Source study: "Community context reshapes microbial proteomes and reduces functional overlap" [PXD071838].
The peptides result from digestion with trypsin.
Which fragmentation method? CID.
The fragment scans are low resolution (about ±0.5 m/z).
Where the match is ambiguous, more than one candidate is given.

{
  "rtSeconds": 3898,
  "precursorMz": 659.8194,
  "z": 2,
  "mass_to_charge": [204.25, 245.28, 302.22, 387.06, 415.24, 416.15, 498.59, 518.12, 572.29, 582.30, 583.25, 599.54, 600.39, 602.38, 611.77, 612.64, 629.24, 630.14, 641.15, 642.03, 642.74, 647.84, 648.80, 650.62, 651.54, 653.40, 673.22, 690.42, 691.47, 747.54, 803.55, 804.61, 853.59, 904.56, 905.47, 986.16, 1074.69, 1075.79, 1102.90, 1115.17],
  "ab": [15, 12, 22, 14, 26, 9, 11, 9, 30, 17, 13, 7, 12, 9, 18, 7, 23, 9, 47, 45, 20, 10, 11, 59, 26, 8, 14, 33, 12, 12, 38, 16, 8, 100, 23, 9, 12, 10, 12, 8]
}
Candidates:
  DEGITLEDLEGK	firm, 99%
Modified residues: none; Monoisotopic mass: 1317.6300 Da; Explained intensity: 49%; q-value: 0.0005; Taxon: Butyrivibrio fibrisolvens; Neutral mass: 1317.624 Da
Ion assignments:
204.25: y2
690.42: y6
803.55: y7
904.56: y8
1074.69: y10
602.38: y11++
245.28: b2
302.22: b3
415.24: b4
650.62: parent-H2O++
416.15: b4 isotope
691.47: y6 isotope
804.61: y7 isotope
905.47: y8 isotope